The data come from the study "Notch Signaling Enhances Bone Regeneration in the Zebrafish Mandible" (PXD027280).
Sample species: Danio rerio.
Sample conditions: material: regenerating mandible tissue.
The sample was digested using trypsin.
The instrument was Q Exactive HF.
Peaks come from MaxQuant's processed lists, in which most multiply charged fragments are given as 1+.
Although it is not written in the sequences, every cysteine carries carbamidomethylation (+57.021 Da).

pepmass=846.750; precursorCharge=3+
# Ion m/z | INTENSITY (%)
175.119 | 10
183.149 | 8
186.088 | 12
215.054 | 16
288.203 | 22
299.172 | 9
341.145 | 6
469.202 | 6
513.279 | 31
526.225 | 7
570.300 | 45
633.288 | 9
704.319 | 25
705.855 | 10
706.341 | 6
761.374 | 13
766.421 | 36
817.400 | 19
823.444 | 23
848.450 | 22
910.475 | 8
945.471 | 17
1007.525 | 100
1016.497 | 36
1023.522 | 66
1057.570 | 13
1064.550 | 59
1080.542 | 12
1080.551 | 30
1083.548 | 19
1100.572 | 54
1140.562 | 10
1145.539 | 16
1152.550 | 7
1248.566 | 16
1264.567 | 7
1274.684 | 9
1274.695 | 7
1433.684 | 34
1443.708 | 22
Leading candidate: GDAGPAGP[Oxidation]AGPAGNTGPLGPSGPVGPP[Oxidation]GAR
Chance of being right: 15%
Close rivals: GDAGPAGPAGP[Oxidation]AGNTGPLGPSGPVGPP[Oxidation]GAR 15%; none of these 70%
Positional isomers that this scan does not fully resolve.
What each peak is (top candidate): [(175.119, "y1"), (513.279, "y5"), (570.300, "y6"), (766.421, "y8"), (823.444, "y9"), (910.475, "y10"), (1007.525, "y11"), (1064.550, "y12"), (1274.684, "y14"), (469.202, "b6"), (526.225, "b7"), (1264.567, "b16"), (341.145, "int DAGP")]